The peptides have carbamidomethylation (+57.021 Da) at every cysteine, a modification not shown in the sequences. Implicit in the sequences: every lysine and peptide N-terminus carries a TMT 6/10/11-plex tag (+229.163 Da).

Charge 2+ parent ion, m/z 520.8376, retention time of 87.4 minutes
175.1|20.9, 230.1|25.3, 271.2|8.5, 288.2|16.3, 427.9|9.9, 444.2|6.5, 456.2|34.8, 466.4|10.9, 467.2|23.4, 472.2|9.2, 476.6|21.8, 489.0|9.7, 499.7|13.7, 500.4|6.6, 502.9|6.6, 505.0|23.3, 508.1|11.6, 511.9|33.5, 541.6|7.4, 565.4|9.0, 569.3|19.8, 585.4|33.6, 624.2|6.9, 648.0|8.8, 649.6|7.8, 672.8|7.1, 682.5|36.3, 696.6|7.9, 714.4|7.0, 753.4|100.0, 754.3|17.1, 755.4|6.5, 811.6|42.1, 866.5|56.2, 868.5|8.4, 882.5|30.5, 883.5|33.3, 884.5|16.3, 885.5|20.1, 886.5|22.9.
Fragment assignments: {"y1 +R": 175.1, "y2 +I": 288.2, "y4 +LA": 472.2, "y5 +L": 585.4, "y6 +E": 714.4, "b2 +PE": 456.2, "b3 +L": 569.3, "b4 +L": 682.5, "b5 +A": 753.4, "b6 +I": 866.5, "y2-NH3": 271.2, "parent-H2O 2+": 511.9, "b5 M+1": 754.3}
Likeliest peptide: PELLAIR
Confidence in the match: fairly confident
Formula: C45[13C]4H86N11[15N]O12; Calculated mass: 1039.6593 Da; Mass error: +1.3 ppm; Cleavages seen: 6 of 6; Residues the ladder does not order: none

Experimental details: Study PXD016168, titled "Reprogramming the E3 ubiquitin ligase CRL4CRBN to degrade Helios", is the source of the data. Sampled organism(s): Homo sapiens. Sample conditions: run type: fraction series; strain: Jurkat; material: cells; health: T-cell acute lymphoblastic leukemia cell line; time: 4 hours; tmt channels: vehicle (DMSO) x3, ALV1 1 µM, ALV2 1 µM; fraction: 6. Proteins were cut into peptides with trypsin. The instrument in this experiment was Orbitrap Fusion Lumos; ions were fragmented by CID. Expect fragment mass errors of up to 0.5 m/z.